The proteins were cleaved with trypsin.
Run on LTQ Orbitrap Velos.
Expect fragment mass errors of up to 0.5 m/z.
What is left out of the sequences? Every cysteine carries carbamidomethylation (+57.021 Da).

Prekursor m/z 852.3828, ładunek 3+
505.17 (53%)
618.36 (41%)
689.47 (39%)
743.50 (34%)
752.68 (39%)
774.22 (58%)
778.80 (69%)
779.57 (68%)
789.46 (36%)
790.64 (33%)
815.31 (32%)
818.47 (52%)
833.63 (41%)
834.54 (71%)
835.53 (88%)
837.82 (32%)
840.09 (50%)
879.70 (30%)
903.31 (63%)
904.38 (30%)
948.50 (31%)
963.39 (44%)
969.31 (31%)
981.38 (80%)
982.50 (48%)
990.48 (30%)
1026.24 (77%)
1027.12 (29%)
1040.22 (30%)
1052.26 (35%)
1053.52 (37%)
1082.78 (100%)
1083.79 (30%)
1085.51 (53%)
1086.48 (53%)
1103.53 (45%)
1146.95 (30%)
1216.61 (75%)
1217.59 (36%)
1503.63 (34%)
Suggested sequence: (+42.01)-ASDESELESLLDATAYEALLEDE (prob. 55%)
Assigned peaks: [(1082.78, "b20 2+"), (981.38, "y8"), (1026.24, "b19 2+"), (1216.61, "b11"), (903.31, "b8"), (774.22, "b7"), (505.17, "y4"), (818.47, "y7"), (982.50, "y8 isotope"), (1103.53, "b10"), (618.36, "y5"), (689.47, "y6"), (752.68, "b14 2+"), (1217.59, "b11 isotope"), (1503.63, "b14"), (743.50, "b14-H2O 2+"), (969.31, "b18 2+"), (904.38, "b8 isotope"), (990.48, "b9"), (1146.95, "b21 2+")]